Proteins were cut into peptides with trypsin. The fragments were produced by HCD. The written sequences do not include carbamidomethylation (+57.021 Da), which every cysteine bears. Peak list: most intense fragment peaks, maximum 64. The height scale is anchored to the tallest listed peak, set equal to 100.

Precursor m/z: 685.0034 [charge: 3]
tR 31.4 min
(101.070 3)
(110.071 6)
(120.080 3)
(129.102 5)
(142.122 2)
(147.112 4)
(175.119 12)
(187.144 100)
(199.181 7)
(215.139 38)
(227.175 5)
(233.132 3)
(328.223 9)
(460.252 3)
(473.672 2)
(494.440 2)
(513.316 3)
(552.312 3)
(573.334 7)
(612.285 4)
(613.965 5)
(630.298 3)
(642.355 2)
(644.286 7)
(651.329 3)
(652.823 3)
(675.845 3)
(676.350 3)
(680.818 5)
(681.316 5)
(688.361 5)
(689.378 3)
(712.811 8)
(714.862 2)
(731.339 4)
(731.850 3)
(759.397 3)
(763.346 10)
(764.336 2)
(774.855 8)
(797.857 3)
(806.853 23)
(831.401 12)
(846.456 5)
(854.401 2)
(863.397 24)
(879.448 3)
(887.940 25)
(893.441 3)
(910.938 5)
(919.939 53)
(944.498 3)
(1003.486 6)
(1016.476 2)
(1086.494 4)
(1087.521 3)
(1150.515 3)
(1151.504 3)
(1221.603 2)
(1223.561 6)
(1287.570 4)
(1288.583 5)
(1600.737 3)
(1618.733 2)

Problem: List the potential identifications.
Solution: {"TILLSTHHM[+15.9949]DEADLLGDR": "99%"}

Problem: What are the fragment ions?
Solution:
- 110.071: imm(H)
- 175.119: y1
- 187.144: a2
- 199.181: internal IL-28
- 215.139: b2
- 227.175: internal IL
- 328.223: b3
- 460.252: y4
- 573.334: y5
- 612.285: y11-64^2+
- 644.286: y11^2+
- 680.818: y12-64^2+
- 681.316: y12-64^2+ isotope
- 688.361: y6
- 712.811: y12^2+
- 731.339: y13-64^2+
- 759.397: y7
- 763.346: y13^2+
- 774.855: y14-64^2+
- 797.857: y14-18^2+
- 806.853: y14^2+
- 831.401: y15-64^2+
- 854.401: y15-18^2+
- 863.397: y15^2+
- 887.940: y16-64^2+
- 910.938: y16-18^2+
- 919.939: y16^2+
- 1003.486: y9
- 1150.515: y10
- 1223.561: y11-64
- 1287.570: y11
- 1288.583: y11 isotope

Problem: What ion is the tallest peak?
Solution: The signal at m/z 187.144 is annotated a2: the first 2 residues (TI), charge 1+, minus CO.

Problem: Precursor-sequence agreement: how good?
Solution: Referenced to the computed m/z of 685.0055, the error is -3.0 ppm.